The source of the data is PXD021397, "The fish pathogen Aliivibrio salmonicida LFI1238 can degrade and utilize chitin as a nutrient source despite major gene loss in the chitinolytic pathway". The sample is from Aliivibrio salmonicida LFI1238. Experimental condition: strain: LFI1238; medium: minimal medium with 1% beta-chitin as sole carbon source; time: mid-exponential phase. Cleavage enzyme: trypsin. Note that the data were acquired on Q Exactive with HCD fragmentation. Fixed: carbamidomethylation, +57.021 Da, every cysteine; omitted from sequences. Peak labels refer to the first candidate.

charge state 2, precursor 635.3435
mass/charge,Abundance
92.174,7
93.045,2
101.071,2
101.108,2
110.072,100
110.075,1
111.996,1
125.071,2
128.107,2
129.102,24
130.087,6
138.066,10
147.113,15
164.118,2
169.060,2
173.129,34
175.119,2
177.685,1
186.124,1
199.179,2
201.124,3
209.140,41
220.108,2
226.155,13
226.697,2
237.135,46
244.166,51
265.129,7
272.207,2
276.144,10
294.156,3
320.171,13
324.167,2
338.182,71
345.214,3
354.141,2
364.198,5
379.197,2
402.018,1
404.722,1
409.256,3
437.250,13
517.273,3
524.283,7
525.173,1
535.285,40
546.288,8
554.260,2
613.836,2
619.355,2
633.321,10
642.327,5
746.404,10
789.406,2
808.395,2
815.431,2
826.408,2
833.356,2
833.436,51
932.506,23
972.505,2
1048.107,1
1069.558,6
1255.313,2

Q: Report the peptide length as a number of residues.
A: Number of residues: 13.

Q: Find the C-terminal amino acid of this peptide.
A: K, that is, lysine.

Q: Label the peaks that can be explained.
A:
101.108,immonium K
110.072,immonium H
129.102,y1-H2O
130.087,y1-NH3
147.113,y1
173.129,a2
201.124,b2
209.140,internal VH-CO
226.155,y2-H2O
237.135,internal VH
244.166,y2
320.171,b3-H2O
324.167,internal HVS
338.182,b3
345.214,y3
409.256,a4
437.250,b4
524.283,b5
535.285,y11++
546.288,y6
619.355,b6-H2O
633.321,y7
746.404,y8
815.431,y9-H2O
833.436,y9
932.506,y10
1069.558,y11

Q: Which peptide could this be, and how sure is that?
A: TVHVSLSGGSTPK
Certainty: 99%

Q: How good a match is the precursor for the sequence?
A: The expected m/z is 635.3435, making the error 0.0 ppm.

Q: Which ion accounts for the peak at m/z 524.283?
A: For m/z 524.283, the assignment is b5: the first 5 residues (TVHVS), charge 1+.

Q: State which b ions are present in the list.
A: b2, b3, b4 and b5.